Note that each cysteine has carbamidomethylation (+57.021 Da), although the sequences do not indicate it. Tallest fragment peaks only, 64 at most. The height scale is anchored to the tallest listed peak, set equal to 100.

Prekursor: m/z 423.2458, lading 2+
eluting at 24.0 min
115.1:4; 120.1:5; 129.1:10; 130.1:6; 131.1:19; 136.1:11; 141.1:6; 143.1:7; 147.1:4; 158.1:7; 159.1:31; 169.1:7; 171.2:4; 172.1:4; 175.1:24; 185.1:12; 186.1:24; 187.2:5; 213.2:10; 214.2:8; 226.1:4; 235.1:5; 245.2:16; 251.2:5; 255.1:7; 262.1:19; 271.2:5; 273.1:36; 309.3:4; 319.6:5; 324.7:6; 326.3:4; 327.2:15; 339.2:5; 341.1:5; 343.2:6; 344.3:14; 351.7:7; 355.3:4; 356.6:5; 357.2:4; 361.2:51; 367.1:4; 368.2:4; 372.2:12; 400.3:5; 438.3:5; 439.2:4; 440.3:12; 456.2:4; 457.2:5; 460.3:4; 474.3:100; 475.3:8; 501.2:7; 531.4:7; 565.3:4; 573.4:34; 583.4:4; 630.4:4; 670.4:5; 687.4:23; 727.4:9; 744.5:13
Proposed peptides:
- ASNVLVSR (0.99)
Elemental formula: C35H64N12O12 | Monoisotopic mass: 844.4767 Da | Backbone bonds with an ion: 6 of 7 | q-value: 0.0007 | Protein: Histidinol-phosphate aminotransferase (hisC, A0A7Y7UQH8) | Precursor neutral mass: 844.477 Da
Peaks accounted for:
115.1:4 (?); 120.1:5 (?); 129.1:10 (?); 130.1:6 (?); 131.1:19 (a2); 136.1:11 (?); 141.1:6 (b2-H2O); 143.1:7 (?); 147.1:4 (?); 158.1:7 (y1-NH3); 159.1:31 (b2); 169.1:7 (?); 171.2:4 (?); 172.1:4 (?); 175.1:24 (y1); 185.1:12 (?); 186.1:24 (?); 187.2:5 (?); 213.2:10 (?); 214.2:8 (?); 226.1:4 (?); 235.1:5 (?); 245.2:16 (a3 or y2-NH3); 251.2:5 (?); 255.1:7 (b3-H2O); 262.1:19 (y2); 271.2:5 (?); 273.1:36 (b3); 309.3:4 (?); 319.6:5 (?); 324.7:6 (?); 326.3:4 (?); 327.2:15 (?); 339.2:5 (?); 341.1:5 (?); 343.2:6 (y3-H2O); 344.3:14 (?); 351.7:7 (?); 355.3:4 (?); 356.6:5 (?); 357.2:4 (?); 361.2:51 (y3); 367.1:4 (?); 368.2:4 (?); 372.2:12 (b4); 400.3:5 (?); 438.3:5 (?); 439.2:4 (?); 440.3:12 (?); 456.2:4 (y4-H2O); 457.2:5 (?); 460.3:4 (?); 474.3:100 (y4); 475.3:8 (y4 iso1); 501.2:7 (?); 531.4:7 (?); 565.3:4 (?); 573.4:34 (y5); 583.4:4 (?); 630.4:4 (?); 670.4:5 (y6-NH3); 687.4:23 (y6); 727.4:9 (?); 744.5:13 (?)

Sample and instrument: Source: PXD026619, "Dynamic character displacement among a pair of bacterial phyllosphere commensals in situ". Organisms in this study: Rhizobium sp. Leaf68 and Sphingomonas sp. Leaf257. Protease used: trypsin. Fragmentation was carried out by HCD, with Orbitrap Fusion as the instrument. Low-resolution MS/MS; allow 0.5 m/z on fragment masses.